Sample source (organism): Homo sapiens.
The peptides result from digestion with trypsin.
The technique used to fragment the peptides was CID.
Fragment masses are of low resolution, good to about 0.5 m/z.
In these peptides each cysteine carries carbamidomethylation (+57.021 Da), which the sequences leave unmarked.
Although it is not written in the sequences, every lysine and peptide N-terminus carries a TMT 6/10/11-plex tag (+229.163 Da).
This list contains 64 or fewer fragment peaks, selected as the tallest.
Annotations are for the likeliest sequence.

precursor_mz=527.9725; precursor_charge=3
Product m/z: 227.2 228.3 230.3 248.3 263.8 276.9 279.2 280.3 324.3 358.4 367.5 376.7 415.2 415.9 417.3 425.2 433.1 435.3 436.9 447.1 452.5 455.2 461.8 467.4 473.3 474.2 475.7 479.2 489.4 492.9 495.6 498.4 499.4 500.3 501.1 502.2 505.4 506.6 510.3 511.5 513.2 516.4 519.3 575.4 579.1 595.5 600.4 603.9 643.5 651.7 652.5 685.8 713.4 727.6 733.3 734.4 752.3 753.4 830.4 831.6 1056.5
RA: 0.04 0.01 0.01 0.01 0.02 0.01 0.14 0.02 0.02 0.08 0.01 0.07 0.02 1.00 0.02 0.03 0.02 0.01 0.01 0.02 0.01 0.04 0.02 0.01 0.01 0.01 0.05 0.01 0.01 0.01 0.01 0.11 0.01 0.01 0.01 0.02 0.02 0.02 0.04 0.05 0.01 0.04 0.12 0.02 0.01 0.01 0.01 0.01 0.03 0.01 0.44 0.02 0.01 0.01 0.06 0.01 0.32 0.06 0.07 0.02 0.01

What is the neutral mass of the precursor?
Neutral mass: 1580.896 Da; formula: (m/z − 1.00728) × 3.

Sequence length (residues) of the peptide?
Peptide length = 10 residues.

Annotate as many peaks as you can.
279.2 y2 +PY; 733.3 y4 +PK; 830.4 y5 +P; 415.9 y5^2; 455.2 b2 +QP; 752.3 b5 +APE; 376.7 b5^2; 425.2 b6^2 +P; 652.5 b8^2 +PK; 643.5 b8-18^2; 498.4 a3; 753.4 b5+i; 831.6 y5+i

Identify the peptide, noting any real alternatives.
  QPAPEPPKPY 0.99

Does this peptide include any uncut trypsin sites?
The peptide contains none.

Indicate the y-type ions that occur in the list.
y2, y4 and y5.

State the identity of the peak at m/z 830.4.
m/z 830.4: y5, the last 5 residues (PPKPY), charge 1+.